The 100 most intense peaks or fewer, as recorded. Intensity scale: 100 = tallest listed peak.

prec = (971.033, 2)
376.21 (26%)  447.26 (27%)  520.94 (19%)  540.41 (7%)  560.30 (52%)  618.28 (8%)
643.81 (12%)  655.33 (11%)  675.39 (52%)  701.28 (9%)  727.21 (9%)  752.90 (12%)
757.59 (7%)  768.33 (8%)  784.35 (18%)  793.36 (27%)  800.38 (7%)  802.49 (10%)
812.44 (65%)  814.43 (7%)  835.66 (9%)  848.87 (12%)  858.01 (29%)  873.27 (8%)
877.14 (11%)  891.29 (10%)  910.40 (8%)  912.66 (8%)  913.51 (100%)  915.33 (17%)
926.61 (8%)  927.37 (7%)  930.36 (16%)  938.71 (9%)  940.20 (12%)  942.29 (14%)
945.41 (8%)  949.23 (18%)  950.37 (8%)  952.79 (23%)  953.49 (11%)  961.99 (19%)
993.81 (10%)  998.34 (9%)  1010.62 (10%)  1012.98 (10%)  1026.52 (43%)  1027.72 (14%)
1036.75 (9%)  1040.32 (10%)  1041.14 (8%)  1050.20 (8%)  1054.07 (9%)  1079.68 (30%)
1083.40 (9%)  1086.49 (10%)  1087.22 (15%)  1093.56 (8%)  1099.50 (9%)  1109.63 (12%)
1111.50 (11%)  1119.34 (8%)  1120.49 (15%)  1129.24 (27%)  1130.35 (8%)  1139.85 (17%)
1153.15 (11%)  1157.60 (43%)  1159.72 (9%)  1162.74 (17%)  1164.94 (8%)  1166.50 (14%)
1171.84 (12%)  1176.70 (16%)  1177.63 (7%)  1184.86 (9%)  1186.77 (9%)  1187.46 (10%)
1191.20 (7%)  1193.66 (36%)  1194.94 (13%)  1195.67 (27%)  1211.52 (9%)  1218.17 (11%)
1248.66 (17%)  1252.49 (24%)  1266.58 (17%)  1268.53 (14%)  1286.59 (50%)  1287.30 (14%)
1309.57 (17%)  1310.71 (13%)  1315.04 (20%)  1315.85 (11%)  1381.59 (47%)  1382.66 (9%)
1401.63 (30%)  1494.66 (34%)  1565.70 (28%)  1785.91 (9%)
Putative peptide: LLEALDEMLTHDIAK[TMT6plex] (0.99)
Modifications: a TMT 6/10/11-plex tag on K15; Formula: C83[13C]4H146N19[15N]O27S; Share of listed intensity explained: 47%; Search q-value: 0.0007; Protein match: EH domain-containing protein 2 (EHD2, Q9NZN4); Protein positions: 378-392; Taxon: Homo sapiens; Residues whose order the peaks leave open: A4-L5
Marked peaks: y1 (376.21) | y2 (447.26) | y3 (560.30) | y4 (675.39) | y5 (812.44) | y6 (913.51) | y7 (1026.52) | y8 (1157.60) | y9 (1286.59) | y9(2+) (643.81) | y10 (1401.63) | y10(2+) (701.28) | y12(2+) (793.36) | y13(2+) (858.01) | b5 (540.41) | b6 (655.33) | b7 (784.35) | b8 (915.33) | b11 (1266.58) | b12 (1381.59) | b13 (1494.66) | b14 (1565.70) | b10-H2O (1111.50) | precursor-H2O(2+) (961.99) | y7 M+1 (1027.72) | b12 M+1 (1382.66)

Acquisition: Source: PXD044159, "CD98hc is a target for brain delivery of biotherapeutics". Sample species: Homo sapiens. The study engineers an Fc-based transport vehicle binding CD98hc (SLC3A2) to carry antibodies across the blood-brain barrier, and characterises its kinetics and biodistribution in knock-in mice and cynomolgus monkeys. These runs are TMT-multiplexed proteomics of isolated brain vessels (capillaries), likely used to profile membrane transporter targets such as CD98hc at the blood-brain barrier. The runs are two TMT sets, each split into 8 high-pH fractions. Enzyme used for proteolysis: trypsin. Fragmentation by CID; spectra measured on Orbitrap Fusion. Fragment tolerance: 0.5 m/z.